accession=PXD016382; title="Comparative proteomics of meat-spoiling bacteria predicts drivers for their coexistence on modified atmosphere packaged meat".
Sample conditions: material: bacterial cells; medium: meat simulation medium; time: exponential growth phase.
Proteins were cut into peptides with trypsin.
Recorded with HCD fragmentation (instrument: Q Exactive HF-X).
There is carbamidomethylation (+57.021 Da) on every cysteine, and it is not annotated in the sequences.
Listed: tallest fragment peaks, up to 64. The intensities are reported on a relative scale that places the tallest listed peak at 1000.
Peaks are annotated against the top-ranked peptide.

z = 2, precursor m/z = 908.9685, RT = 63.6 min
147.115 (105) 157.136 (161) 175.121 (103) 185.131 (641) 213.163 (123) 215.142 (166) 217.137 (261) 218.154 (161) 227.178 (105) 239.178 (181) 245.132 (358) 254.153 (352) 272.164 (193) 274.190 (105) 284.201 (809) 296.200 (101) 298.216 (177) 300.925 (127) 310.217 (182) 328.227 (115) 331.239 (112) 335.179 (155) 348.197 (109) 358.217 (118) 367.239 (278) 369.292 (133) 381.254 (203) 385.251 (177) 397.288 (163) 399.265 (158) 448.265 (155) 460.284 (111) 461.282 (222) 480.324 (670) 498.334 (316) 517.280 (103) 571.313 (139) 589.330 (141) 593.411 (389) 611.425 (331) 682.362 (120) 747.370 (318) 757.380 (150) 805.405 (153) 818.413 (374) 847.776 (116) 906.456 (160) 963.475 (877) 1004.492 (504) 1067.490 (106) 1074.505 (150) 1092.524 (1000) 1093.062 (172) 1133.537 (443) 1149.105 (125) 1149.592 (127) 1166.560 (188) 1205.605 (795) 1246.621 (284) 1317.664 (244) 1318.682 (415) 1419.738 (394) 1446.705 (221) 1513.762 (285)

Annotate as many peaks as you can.
1004.492 [y8] | 1133.537 [y9] | 818.413 [y7] | 254.153 [b3-H2O] | 747.370 [y6] | 1246.621 [y10] | 1317.664 [y11] | 1446.705 [y12] | 272.164 [b3] | 571.313 [b6] | 274.190 [y2] | 175.121 [y1] | 517.280 [y4]

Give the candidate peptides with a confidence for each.
1. GTLVEALEWATENEVR (99%)
Probably mixed in: IAVLTLIEGTTDEEIAK [z=2] - 147.115 [y1] | 185.131 [b2] | 218.154 [y2] | 284.201 [b3] | 331.239 [y3] | 397.288 [b4] | 460.284 [y4] | 498.334 [b5] | 589.330 [y5] | 805.405 [y7] | 906.456 [y8] | 963.475 [y9] | 1092.524 [y10] | 1205.605 [y11] | 1318.682 [y12] | 1419.738 [y13]